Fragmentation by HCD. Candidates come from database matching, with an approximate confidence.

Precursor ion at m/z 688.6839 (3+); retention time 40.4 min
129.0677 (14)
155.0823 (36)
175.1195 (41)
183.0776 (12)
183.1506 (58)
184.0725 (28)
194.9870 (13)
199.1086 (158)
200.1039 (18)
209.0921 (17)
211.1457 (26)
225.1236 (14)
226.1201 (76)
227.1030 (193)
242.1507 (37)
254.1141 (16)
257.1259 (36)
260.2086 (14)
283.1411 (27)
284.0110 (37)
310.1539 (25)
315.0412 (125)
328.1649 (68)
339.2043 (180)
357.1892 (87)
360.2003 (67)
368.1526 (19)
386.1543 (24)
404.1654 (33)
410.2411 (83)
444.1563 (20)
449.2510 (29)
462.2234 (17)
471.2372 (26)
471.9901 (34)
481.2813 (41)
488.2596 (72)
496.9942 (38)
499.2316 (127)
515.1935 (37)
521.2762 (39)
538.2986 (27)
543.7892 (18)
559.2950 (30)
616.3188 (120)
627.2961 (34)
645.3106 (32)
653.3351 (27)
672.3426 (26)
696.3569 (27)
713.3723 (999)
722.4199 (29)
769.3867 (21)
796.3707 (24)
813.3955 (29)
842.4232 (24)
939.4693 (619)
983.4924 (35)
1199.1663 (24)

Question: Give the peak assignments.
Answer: 175.12 -> y1 +R, 360.20 -> y3 +GQ, 488.26 -> y4 +Q, 559.30 -> y5 +A, 616.32 -> y6 +G, 713.37 -> y7 +P, 357.19 -> y7(2+), 842.42 -> y8 +E, 939.47 -> y9 +P, 404.17 -> b5, 645.31 -> b7 +LQ, 471.24 -> y4-NH3, 653.34 -> y13-NH3(2+), 184.07 -> b3-H2O, 386.15 -> b5-H2O, 499.23 -> b6-H2O, 627.30 -> b7-H2O, 129.07 -> internal-GA, 155.08 -> internal-PG, 183.15 -> internal-PL-CO, 199.11 -> internal-PE-CO, 200.10 -> internal-QA, 209.09 -> internal-PE-H2O, 211.15 -> internal-PL, 226.12 -> internal-QP, 227.10 -> internal-PE, 242.15 -> internal-LQ, 257.13 -> internal-GAQ, 339.20 -> internal-LQP, 410.24 -> internal-ALQP, 481.28 -> internal-PLQAA

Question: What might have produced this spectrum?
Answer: GSGMALQPLQAAPEPGAQGQR [0.99]